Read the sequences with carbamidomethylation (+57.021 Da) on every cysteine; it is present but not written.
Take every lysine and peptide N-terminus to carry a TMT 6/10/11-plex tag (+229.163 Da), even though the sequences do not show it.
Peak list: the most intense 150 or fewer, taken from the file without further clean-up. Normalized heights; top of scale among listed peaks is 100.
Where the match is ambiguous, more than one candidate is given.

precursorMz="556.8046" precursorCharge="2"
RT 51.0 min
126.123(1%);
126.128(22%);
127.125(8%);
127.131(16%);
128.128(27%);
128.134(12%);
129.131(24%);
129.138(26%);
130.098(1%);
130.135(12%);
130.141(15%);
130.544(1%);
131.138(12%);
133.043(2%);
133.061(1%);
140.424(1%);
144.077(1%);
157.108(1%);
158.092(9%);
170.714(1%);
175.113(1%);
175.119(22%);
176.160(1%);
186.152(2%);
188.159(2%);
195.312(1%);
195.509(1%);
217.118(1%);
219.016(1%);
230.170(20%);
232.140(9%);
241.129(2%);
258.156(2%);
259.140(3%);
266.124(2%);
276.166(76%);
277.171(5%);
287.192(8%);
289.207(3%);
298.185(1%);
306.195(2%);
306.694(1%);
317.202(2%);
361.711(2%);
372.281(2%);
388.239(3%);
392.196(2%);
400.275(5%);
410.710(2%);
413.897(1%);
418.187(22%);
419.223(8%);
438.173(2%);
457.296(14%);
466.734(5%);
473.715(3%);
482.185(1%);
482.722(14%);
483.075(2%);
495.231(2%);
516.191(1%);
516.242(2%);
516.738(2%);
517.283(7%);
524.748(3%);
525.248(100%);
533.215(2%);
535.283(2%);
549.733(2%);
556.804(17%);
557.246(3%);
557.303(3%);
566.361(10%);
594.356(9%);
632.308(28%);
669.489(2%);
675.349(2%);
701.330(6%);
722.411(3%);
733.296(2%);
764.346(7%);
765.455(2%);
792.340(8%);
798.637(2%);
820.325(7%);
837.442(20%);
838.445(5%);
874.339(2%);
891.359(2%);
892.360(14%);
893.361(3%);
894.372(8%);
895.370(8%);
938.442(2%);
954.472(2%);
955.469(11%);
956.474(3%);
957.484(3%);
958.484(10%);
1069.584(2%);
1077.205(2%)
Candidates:
* GLGHQDTR [99%]
Modifications: only the fixed ones
Molecular formula: C43[13C]4H78N15[15N]O15
Calculated monoisotopic mass: 1111.5937 Da
Error: +0.8 ppm
Explained intensity: 54%
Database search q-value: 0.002
Protein match: Mitochondrial Rho GTPase 2 (RHOT2, Q8IXI1)
Protein positions: 440-447
Taxon: Homo sapiens
Residues the ladder does not order: none
Peak identities: reporter at 126.123, reporter at 126.128, reporter at 127.125, reporter at 127.131, reporter at 128.128, reporter at 128.134, reporter at 129.131, reporter at 129.138, reporter at 130.135, reporter at 130.141, reporter at 131.138, y1-H2O at 157.108, y1-NH3 at 158.092, y1 at 175.119, whole tag at 230.170, y2-H2O at 258.156, y2-NH3 at 259.140, y2 at 276.166, y2 13C at 277.171, b1 at 287.192, b5^2+ at 361.711, a2 at 372.281, b2 at 400.275, b6-NH3^2+ at 410.710, b6^2+ at 419.223, int. GHQD at 438.173, b3 at 457.296, prec^2+ at 556.804, prec^2+ 13C at 557.303, a4 at 566.361, b4 at 594.356, b5 at 722.411, b6 at 837.442, b6 13C at 838.445

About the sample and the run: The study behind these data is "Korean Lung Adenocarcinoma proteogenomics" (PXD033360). Taxon: Homo sapiens. Sample conditions: material: lung tissue; clinical group: never-smoker lung adenocarcinoma without EGFR or ALK alteration; extract: tryptic peptides, high-pH reversed-phase fraction, global proteome; fraction: 6. Proteolysis: trypsin. These are HCD spectra acquired on Q Exactive.